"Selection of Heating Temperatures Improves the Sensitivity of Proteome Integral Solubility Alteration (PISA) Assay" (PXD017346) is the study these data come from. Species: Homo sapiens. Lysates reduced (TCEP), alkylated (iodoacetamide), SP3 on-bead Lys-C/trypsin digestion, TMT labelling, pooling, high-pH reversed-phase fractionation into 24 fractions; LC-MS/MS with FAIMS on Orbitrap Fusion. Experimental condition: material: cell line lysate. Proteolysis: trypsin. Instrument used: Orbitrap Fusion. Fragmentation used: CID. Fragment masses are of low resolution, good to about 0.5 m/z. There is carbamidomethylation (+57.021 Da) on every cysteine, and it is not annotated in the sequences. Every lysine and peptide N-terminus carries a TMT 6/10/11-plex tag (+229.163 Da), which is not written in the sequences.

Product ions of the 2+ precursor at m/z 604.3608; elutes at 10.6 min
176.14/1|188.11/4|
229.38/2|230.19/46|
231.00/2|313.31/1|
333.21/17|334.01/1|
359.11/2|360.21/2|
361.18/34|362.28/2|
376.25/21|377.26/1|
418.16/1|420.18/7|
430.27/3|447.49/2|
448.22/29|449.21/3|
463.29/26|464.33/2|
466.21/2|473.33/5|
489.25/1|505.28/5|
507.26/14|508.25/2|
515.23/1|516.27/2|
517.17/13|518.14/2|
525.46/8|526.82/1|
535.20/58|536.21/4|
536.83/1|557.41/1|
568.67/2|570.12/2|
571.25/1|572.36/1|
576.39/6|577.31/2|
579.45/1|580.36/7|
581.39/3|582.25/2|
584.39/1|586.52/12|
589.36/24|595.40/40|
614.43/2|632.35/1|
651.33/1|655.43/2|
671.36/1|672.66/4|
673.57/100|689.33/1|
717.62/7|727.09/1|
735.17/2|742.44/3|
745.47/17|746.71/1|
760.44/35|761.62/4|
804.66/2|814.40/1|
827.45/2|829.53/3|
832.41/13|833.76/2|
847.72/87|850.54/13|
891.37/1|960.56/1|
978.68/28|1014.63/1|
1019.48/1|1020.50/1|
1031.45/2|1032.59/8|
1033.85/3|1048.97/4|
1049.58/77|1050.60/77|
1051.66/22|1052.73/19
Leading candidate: MSSPISK (confidence 0.65); alternatively MSSPLSK (confidence 0.30)
Leucine and isoleucine cannot be told apart here.
Neutral mass: 1206.707 Da
Annotation (top candidate): y1 at 376.25, y2 at 463.29, y3 at 576.39, y4 at 673.57, y5 at 760.44, y6 at 847.72, b1 at 361.18, b2 at 448.22, b3 at 535.20, b5 at 745.47, b6 at 832.41, y5-18 at 742.44, y6-18 at 829.53, b2-18 at 430.27, b3-18 at 517.17, a1 at 333.21, a2 at 420.18, a3 at 507.26, p-18^2+ at 595.40, b1 M+1 at 362.28, y1 M+1 at 377.26, b2 M+1 at 449.21, y2 M+1 at 464.33, b3-18 M+1 at 518.14, b3 M+1 at 536.21, y3 M+1 at 577.31, y5 M+1 at 761.62